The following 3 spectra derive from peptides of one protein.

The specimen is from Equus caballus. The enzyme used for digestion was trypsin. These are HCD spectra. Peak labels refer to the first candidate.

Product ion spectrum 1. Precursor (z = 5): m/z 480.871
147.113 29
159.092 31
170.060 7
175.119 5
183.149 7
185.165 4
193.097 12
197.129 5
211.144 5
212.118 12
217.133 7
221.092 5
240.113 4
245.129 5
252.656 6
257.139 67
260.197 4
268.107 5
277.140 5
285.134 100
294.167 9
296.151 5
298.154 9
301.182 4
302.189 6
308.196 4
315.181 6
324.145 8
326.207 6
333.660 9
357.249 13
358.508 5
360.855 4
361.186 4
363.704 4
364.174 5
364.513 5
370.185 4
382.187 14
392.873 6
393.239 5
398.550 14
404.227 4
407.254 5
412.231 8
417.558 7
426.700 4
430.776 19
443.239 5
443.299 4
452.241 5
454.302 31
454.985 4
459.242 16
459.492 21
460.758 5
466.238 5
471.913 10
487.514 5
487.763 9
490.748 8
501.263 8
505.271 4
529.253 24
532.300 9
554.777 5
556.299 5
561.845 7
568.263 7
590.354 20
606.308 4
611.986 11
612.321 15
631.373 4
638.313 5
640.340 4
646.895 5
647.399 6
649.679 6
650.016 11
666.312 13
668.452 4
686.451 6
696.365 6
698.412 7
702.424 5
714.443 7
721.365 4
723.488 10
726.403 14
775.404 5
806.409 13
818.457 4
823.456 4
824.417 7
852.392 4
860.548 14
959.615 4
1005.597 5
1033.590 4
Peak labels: 147.113 (y1 +K), 260.197 (y2 +L), 357.249 (y3 +P), 454.302 (y4 +P), 723.488 (y6 +RL), 860.548 (y7 +H), 430.776 (y7++), 959.615 (y8 +V), 561.845 (y9++ +Y), 590.354 (y10++ +G), 646.895 (y11++ +I), 285.134 (b2 +HF), 382.187 (b3 +P), 529.253 (b4 +F), 666.312 (b5 +H), 333.660 (b5++), 852.392 (b6 +W), 426.700 (b6++), 490.748 (b7++ +K), 554.777 (b8++ +Q), 370.185 (b8+++), 721.365 (b11++ +IGY), 611.986 (b14+++ +VHR), 649.679 (b15+++ +L), 364.174 (b3-H2O), 257.139 (a2), 501.263 (a4), 183.149 (int LP-CO), 193.097 (int GY-CO), 211.144 (int LP), 217.133 (int FP-CO), 221.092 (int GY), 245.129 (int FP), 294.167 (int HR), 296.151 (int HW-CO), 308.196 (int LPP), 315.181 (int WK), 324.145 (int HW), 407.254 (int HRL), 443.239 (int WKQ), 452.241 (int HWK), 556.299 (int YVHR), 568.263 (int PFHW), 696.365 (int PFHWK), 824.417 (int PFHWKQ), 159.092 (imm W), 612.321 (b14+++ iso1), 647.399 (y11++ iso1), 650.016 (b15+++ iso1)
Match: HFPFHWKQIGYVHRLPPLK
ID confidence: 99%
Competing matches: -

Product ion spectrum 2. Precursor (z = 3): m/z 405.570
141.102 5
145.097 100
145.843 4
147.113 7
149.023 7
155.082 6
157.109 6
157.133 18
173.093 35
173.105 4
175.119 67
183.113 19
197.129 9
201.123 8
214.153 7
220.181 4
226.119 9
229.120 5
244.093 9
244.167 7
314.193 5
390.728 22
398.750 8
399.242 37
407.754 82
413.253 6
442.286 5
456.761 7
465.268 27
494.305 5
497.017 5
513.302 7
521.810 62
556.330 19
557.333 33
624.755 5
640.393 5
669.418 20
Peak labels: 175.119 (y1 +R), 407.754 (y6++), 465.268 (y7++ +D), 521.810 (y8++ +L), 557.333 (y9++ +A), 173.093 (b2 +TA), 157.109 (y1-H2O), 314.193 (y2-NH3), 442.286 (y3-NH3), 556.330 (y4-NH3), 669.418 (y5-NH3), 399.242 (y6-NH3++), 513.302 (y8-NH3++), 155.082 (b2-H2O), 145.097 (a2), 201.123 (int LD-CO), 229.120 (int LD), 244.093 (int DQ)
Match: TALDQINKRR
ID confidence: 99%
Competing matches: -

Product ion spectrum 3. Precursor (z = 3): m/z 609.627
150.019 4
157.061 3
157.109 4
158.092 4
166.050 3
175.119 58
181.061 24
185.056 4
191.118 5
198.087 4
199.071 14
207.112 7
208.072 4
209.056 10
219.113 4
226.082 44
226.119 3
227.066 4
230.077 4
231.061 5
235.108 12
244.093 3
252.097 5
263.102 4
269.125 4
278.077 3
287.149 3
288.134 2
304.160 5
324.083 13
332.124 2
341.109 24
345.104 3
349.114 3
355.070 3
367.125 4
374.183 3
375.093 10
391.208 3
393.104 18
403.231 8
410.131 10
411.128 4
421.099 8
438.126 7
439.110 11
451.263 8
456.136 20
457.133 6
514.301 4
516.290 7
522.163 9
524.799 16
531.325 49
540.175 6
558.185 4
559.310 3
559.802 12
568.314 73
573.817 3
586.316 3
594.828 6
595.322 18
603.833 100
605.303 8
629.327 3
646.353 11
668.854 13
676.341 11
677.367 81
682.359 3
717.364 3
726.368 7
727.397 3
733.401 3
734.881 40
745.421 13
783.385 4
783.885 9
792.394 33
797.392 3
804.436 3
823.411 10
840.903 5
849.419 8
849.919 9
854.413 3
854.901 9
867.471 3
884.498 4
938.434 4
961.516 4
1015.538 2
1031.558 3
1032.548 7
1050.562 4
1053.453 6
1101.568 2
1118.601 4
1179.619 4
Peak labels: 175.119 (y1 +R), 304.160 (y2 +E), 403.231 (y3 +V), 531.325 (y4 +K), 646.353 (y5 +D), 745.421 (y6 +V), 451.263 (y7++ +R), 524.799 (y8++ +F), 568.314 (y9++ +S), 603.833 (y10++ +A), 677.367 (y11++ +F), 734.881 (y12++ +D), 792.394 (y13++ +D), 849.419 (y14++ +N), 244.093 (b2 +EN), 157.109 (y1-H2O), 158.092 (y1-NH3), 514.301 (y4-NH3), 629.327 (y5-NH3), 884.498 (y7-NH3), 1031.558 (y8-NH3), 516.290 (y8-NH3++), 1118.601 (y9-NH3), 559.310 (y9-H2O++), 559.802 (y9-NH3++), 594.828 (y10-H2O++), 595.322 (y10-NH3++), 668.854 (y11-NH3++), 726.368 (y12-NH3++), 783.385 (y13-H2O++), 783.885 (y13-NH3++), 840.903 (y14-NH3++), 226.082 (b2-H2O), 227.066 (b2-NH3), 341.109 (b3-H2O), 456.136 (b4-H2O), 191.118 (int FA-CO), 207.112 (int SF-CO), 219.113 (int FA), 230.077 (int ND), 231.061 (int DD), 235.108 (int SF), 263.102 (int DF), 345.104 (int NDD), 391.208 (int SFR), 849.919 (y14++ iso1)
Match: ENDDFASFRVDKVER
ID confidence: 99%
Competing matches: -

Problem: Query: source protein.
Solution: Histidine-rich glycoprotein (hrg, A0A915VF08).

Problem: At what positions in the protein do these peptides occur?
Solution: TALDQINKRR (36-45), ENDDFASFRVDKVER (171-185), HFPFHWKQIGYVHRLPPLK (431-449).

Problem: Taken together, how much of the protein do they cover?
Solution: Residues covered: 44; residues in the protein: 509; coverage: 9%.